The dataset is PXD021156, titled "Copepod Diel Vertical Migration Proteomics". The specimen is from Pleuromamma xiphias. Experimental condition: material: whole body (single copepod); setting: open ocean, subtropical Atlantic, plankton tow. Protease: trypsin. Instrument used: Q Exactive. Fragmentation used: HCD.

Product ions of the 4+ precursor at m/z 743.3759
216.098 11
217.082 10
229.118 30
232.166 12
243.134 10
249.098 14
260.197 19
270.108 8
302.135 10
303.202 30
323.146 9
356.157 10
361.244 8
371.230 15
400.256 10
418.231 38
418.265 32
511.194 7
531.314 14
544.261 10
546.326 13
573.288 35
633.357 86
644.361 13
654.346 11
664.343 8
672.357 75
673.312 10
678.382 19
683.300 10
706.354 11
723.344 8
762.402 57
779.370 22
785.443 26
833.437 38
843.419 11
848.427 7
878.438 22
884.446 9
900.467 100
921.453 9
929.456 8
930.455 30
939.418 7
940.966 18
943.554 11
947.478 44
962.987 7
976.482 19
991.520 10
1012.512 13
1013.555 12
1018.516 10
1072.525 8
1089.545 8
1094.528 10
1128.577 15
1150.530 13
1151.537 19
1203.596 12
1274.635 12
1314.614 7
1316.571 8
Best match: QKPDGIFQEDGPVIHQEMIGGFRDTR (0.45)
Precursor neutral mass: 2969.474 Da
Identified fragments:
706.354	b13++
878.438	y15++
1203.596	b22-H2O++